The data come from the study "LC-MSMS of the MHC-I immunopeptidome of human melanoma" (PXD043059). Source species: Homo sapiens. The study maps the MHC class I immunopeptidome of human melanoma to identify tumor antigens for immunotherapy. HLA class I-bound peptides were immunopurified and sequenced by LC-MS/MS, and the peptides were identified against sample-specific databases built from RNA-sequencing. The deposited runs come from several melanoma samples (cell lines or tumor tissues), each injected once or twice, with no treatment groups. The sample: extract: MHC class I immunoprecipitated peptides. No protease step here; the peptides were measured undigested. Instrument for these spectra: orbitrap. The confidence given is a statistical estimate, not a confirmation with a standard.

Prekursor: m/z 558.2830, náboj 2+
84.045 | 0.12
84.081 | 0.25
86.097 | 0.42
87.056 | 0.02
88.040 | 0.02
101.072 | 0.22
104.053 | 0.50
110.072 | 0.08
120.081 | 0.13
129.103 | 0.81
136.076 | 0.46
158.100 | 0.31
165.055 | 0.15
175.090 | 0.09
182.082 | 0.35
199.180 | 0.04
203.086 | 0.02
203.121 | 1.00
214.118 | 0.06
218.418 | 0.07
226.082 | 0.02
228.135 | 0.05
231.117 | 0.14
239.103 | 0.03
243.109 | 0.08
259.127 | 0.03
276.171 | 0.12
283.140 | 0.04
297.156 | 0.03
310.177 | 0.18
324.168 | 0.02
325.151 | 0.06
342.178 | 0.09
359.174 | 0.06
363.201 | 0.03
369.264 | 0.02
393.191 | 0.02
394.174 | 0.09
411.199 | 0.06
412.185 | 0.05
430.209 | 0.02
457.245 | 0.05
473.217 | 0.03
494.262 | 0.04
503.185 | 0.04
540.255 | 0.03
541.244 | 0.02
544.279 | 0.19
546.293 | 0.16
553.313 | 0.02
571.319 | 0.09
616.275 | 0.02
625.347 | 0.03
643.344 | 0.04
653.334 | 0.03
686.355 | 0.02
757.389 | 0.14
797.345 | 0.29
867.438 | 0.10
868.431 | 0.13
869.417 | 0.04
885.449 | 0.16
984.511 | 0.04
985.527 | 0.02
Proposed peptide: MVQNVSFKY (prob. 99%)
Chemical formula: C51H78N12O14S | Monoisotopic mass: 1114.5481 Da | Matched intensity: 58% | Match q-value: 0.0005 | Protein match: ATP-binding cassette sub-family F member 2 (ABCF2, Q9UG63) | Position in protein: 397-405 | Species: Homo sapiens | Observed mass: 1114.551 Da
Assignments:
- imm Q-NH3, 84.045
- imm K-NH3, 84.081
- imm N, 87.056
- imm Q, 101.072
- imm M, 104.053
- imm F, 120.081
- imm Y, 136.076
- y1, 182.082
- a2, 203.121
- internal NV, 214.118
- internal VQ, 228.135
- b2, 231.117
- internal QN, 243.109
- internal FK, 276.171
- y2, 310.177
- internal VQN, 342.178
- b3, 359.174
- internal SFK, 363.201
- y3, 457.245
- b4, 473.217
- y4, 544.279
- y5, 643.344
- y6, 757.389
- y7-H2O, 867.438
- y7-NH3, 868.431
- y7, 885.449
- y8, 984.511